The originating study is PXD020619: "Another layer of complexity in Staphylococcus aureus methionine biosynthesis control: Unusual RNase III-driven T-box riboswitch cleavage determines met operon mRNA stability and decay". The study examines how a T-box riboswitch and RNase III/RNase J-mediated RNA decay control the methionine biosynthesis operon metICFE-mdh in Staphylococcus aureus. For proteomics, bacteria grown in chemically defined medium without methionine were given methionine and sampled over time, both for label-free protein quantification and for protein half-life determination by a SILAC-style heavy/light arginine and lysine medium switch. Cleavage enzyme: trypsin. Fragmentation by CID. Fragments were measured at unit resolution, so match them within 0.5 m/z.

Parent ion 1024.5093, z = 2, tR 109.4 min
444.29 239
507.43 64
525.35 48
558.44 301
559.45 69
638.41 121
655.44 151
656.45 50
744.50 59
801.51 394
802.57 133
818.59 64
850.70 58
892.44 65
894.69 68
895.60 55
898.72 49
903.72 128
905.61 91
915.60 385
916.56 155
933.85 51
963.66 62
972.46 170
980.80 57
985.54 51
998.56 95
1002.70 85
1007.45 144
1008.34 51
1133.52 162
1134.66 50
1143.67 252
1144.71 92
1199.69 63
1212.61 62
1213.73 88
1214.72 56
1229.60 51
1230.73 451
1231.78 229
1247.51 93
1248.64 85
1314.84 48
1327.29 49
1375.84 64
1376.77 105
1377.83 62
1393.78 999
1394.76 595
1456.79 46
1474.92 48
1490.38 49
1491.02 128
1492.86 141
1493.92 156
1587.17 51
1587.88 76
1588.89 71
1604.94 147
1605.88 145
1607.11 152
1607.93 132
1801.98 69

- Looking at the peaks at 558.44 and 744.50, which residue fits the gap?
  Observed 186.06, residue mass 186.08, matched to tryptophan (W).

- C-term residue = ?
  Lysine, i.e. K.

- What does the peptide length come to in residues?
  Number of residues: 18.

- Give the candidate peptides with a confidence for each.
  LEAQNVYSDINGWNPVTK (99%)

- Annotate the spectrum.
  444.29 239 y4
507.43 64 unassigned
525.35 48 unassigned
558.44 301 y5
559.45 69 y5 isotope
638.41 121 b6-NH3
655.44 151 b6
656.45 50 b6 isotope
744.50 59 y6
801.51 394 y7
802.57 133 y7 isotope
818.59 64 b7
850.70 58 unassigned
892.44 65 unassigned
894.69 68 y16-H2O^2
895.60 55 unassigned
898.72 49 unassigned
903.72 128 y16^2
905.61 91 b8
915.60 385 y8
916.56 155 y8 isotope
933.85 51 unassigned
963.66 62 unassigned
972.46 170 unassigned
980.80 57 unassigned
985.54 51 unassigned
998.56 95 unassigned
1002.70 85 b9-H2O
1007.45 144 unassigned
1008.34 51 unassigned
1133.52 162 b10
1134.66 50 b10 isotope
1143.67 252 y10
1144.71 92 y10 isotope
1199.69 63 unassigned
1212.61 62 y11-H2O
1213.73 88 y11-NH3
1214.72 56 y11-NH3 isotope
1229.60 51 b11-H2O
1230.73 451 y11
1231.78 229 y11 isotope
1247.51 93 unassigned
1248.64 85 unassigned
1314.84 48 unassigned
1327.29 49 unassigned
1375.84 64 y12-H2O
1376.77 105 y12-NH3
1377.83 62 y12-NH3 isotope
1393.78 999 y12
1394.76 595 y12 isotope
1456.79 46 unassigned
1474.92 48 y13-H2O
1490.38 49 unassigned
1491.02 128 unassigned
1492.86 141 y13
1493.92 156 y13 isotope
1587.17 51 unassigned
1587.88 76 b14-NH3
1588.89 71 unassigned
1604.94 147 b14
1605.88 145 b14 isotope
1607.11 152 unassigned
1607.93 132 unassigned
1801.98 69 unassigned